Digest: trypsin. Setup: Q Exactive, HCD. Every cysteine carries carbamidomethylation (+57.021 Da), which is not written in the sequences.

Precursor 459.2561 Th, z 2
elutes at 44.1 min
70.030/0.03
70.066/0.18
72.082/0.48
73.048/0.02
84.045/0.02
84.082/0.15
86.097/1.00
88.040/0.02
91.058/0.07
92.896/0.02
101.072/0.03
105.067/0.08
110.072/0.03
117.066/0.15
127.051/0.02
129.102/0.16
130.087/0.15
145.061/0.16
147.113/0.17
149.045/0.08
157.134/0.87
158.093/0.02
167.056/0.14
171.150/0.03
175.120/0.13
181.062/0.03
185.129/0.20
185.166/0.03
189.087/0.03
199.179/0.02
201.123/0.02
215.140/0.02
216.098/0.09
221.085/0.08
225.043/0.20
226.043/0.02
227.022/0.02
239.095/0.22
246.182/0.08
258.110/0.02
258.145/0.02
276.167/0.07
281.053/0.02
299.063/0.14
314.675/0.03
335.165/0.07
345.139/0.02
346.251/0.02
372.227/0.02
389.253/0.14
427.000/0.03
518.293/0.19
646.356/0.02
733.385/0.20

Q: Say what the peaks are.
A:
84.05: immonium E-H2O
86.10: immonium L/I
101.07: immonium Q
157.13: a2
158.09: y1-NH3
175.12: y1
185.13: b2
201.12: int LS
215.14: int IT
216.10: int SQ
258.11: int QE
276.17: y2
314.68: y5-H2O^2
345.14: int SQE
372.23: y3-NH3
389.25: y3
518.29: y4
646.36: y5
733.39: y6

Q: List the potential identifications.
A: ALSQEITR
Est. probability: 0.99

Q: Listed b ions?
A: b2.

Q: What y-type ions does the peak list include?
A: y1, y2, y3, y4, y5 and y6.